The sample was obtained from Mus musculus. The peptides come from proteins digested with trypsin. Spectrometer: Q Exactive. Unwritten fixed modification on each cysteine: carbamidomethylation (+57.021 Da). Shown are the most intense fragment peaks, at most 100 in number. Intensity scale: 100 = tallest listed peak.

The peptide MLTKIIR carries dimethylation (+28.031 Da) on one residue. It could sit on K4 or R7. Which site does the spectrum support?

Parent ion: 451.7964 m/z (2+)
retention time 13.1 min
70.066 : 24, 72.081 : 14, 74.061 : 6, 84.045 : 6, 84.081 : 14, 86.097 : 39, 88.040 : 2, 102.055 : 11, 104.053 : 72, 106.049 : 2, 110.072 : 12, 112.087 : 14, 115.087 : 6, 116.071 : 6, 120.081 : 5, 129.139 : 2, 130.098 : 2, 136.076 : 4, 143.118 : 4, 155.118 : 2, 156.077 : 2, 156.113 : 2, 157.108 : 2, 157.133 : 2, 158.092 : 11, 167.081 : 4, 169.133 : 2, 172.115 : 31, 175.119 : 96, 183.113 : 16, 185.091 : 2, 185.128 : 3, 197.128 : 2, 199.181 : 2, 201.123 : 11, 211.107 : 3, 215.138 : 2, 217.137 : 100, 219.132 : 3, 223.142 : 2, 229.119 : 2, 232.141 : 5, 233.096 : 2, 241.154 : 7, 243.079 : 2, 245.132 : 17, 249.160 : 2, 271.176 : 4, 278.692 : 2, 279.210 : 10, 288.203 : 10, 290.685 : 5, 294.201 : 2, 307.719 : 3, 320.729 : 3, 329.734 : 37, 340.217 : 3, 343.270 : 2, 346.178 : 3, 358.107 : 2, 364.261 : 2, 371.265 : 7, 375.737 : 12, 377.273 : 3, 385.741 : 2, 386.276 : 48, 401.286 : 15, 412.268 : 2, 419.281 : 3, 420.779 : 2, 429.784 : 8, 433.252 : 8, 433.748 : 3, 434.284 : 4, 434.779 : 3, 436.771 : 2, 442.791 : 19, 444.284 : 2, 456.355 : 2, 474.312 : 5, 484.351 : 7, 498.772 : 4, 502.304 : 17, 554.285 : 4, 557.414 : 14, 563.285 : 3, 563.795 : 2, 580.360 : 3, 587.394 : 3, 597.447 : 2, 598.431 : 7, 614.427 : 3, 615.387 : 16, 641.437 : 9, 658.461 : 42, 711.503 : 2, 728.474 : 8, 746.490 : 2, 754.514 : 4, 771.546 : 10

y1+ at 175.119, b4+ at 502.304 and b5+ at 615.387 will fit K4 but will not fit R7. The position is K4, as in MLTK(me2)IIR.

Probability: 0.90
Peak identities:
217.137 → a2+
175.119 → y1+
104.053 → imm M
386.276 → y6++
658.461 → y5+
86.097 → imm L/I
329.734 → y5++
442.791 → precursor-H2O++
502.304 → b4+
245.132 → b2+
615.387 → b5+
401.286 → y3+
557.414 → y4+
112.087 → imm R-NH3
158.092 → y1-NH3+
771.546 → y6+
279.210 → y4++
288.203 → y2+
641.437 → y5-NH3+
728.474 → b6+
484.351 → internal LTK(me2)I
371.265 → internal LTK(me2)
74.061 → imm T
474.312 → a4+
271.176 → y2-NH3+
754.514 → y6-NH3+
587.394 → a5+
377.273 → y6-H2O++
320.729 → y5-H2O++
346.178 → b3+
157.108 → y1-H2O+
215.138 → internal LT
197.128 → internal LT-H2O